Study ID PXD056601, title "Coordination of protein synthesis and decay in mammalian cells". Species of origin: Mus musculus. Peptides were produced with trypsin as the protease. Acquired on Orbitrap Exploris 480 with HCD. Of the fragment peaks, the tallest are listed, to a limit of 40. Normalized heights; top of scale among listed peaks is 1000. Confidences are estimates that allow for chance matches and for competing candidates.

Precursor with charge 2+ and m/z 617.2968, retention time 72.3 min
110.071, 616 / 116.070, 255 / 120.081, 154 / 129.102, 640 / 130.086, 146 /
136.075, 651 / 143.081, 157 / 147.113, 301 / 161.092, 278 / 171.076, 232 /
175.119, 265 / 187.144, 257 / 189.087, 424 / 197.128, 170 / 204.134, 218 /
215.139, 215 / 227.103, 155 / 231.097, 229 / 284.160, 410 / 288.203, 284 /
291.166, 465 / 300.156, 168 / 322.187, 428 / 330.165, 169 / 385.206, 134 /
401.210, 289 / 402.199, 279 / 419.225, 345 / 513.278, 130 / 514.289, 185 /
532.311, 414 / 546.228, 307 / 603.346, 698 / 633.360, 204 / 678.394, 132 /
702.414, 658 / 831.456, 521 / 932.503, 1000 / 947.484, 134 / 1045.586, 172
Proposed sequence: YNDYKLDFR, strong, 90%
Theoretical neutral mass: 1232.5826 Da
Precursor error: -2.9 ppm
Intensity explained: 13%
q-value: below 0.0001
Source protein: Serrate RNA effector molecule homolog (Srrt, Q99MR6)
Position in protein: 172-180
Neutral mass: 1232.579 Da
Explained peaks: 136.075 (immonium Y), 322.187 (y2), 175.119 (y1), 120.081 (immonium F), 678.394 (y5)